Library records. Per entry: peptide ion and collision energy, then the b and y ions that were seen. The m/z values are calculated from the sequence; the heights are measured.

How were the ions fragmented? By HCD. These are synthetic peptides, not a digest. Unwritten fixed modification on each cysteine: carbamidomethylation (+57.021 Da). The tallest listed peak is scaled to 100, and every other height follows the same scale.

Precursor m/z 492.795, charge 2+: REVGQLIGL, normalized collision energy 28
683.383 / 100 b6;
796.468 / 50 b7;
570.299 / 45 b5;
189.123 / 40 y2;
853.489 / 18 b8;
132.102 / 13 y1;
342.195 / 8 b6^2;
285.653 / 7 b5^2;
302.207 / 7 y3;
286.151 / 2 b2;
385.219 / 2 b3;
398.737 / 2 b7^2;
442.241 / 2 b4

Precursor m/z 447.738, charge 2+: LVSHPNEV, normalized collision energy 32
458.225 / 100 y4;
682.315 / 38 y6;
781.384 / 23 y7;
118.086 / 19 y1;
777.389 / 18 b7;
213.160 / 16 b2;
437.251 / 14 b4;
648.346 / 12 b6;
361.172 / 6 y3;
595.283 / 5 y5;
247.129 / 2 y2;
324.677 / 2 b6^2;
534.303 / 2 b5

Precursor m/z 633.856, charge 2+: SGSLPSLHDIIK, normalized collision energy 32
922.536 / 100 y8;
232.093 / 65 b3;
461.771 / 53 y8^2;
147.113 / 17 y1;
625.367 / 14 y5;
825.483 / 12 y7;
145.061 / 9 b2;
260.197 / 6 y2;
488.308 / 6 y4;
518.313 / 6 y9^2;
345.177 / 5 b4;
738.451 / 5 y6;
373.281 / 4 y3;
1007.516 / 4 b10;
894.432 / 3 b9;
1120.600 / 3 b11;
413.245 / 2 y7^2;
779.405 / 2 b8;
1035.620 / 2 y9;
561.830 / 1 y10^2;
590.340 / 1 y11^2

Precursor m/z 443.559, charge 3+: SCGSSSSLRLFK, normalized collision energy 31
541.304 / 100 y10^2;
469.277 / 37 y8^2;
147.113 / 33 y1;
512.793 / 31 y9^2;
850.515 / 27 y7;
248.070 / 26 b2;
763.482 / 24 y6;
937.547 / 20 y8;
425.761 / 19 y7^2;
621.319 / 16 y11^2;
294.181 / 12 y2;
676.450 / 12 y5;
563.366 / 8 y4;
305.091 / 6 b3;
382.245 / 5 y6^2;
407.265 / 3 y3;
1024.579 / 2 y9;
1081.600 / 1 y10

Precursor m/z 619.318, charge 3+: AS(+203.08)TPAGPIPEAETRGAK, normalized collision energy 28
697.375 / 100 y14^2;
958.495 / 34 y9;
613.330 / 20 y12^2;
747.899 / 18 y15^2;
1168.632 / 12 y11;
1225.654 / 9 y12;
479.751 / 7 y9^2;
584.820 / 6 y11^2;
648.849 / 6 y13^2;
1393.743 / 5 y14;
532.320 / 4 y5;
732.400 / 4 y7;
1296.691 / 3 y13;
147.113 / 2 y1;
661.363 / 2 y6;
275.171 / 1 y3;
861.442 / 1 y8;
1071.579 / 1 y10

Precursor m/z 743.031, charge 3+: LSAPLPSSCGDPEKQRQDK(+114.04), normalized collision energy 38
1142.591 / 100 y8;
873.397 / 72 y14^2;
571.799 / 25 y8^2;
781.355 / 19 y12^2;
916.496 / 17 y6;
788.401 / 15 y5;
824.871 / 15 y13^2;
201.123 / 13 b2;
261.156 / 11 y1;
1314.640 / 10 y10;
660.342 / 8 y4;
1045.538 / 8 y7;
929.939 / 7 y15^2;
1648.734 / 7 y13;
737.839 / 5 y11^2;
629.313 / 4 y9^2;
1257.618 / 4 y9;
1745.787 / 4 y14;
369.213 / 3 b4;
131.081 / 2 y1^2

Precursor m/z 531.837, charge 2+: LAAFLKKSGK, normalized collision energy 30
439.777 / 100 y8^2;
475.295 / 74 y9^2;
185.128 / 59 b2;
878.546 / 40 y8;
256.166 / 34 b3;
660.440 / 32 y6;
547.356 / 28 y5;
807.509 / 26 y7;
404.258 / 20 y7^2;
419.261 / 19 y4;
403.234 / 17 b4;
291.166 / 11 y3;
949.583 / 9 y9;
147.113 / 6 y1;
204.134 / 6 y2;
516.318 / 4 b5;
772.508 / 3 b7;
916.561 / 3 b9;
330.724 / 2 y6^2;
644.413 / 2 b6;
859.540 / 2 b8

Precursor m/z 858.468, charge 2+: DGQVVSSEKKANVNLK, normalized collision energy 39
301.114 / 100 b3;
173.056 / 23 b2;
400.183 / 23 b4;
658.388 / 13 y6;
147.113 / 10 y1;
260.197 / 8 y2;
587.351 / 8 y5;
1217.685 / 8 y11;
374.240 / 7 y3;
786.483 / 7 y7;
914.578 / 4 y8;
1316.753 / 4 y12;
473.308 / 3 y4;
499.251 / 3 b5;
609.346 / 3 y11^2;
1043.621 / 3 y9

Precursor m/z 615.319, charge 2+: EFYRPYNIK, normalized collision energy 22
1083.526 / 100 b8;
147.113 / 89 y1;
970.442 / 84 b7;
550.798 / 68 y8^2;
634.356 / 42 y5;
542.267 / 37 b8^2;
260.197 / 32 y2;
485.725 / 26 b7^2;
596.283 / 26 b4;
953.520 / 21 y7;
277.118 / 16 b2;
374.240 / 11 y3;
790.457 / 11 y6;
856.399 / 11 b6;
477.264 / 5 y7^2;
1100.589 / 5 y8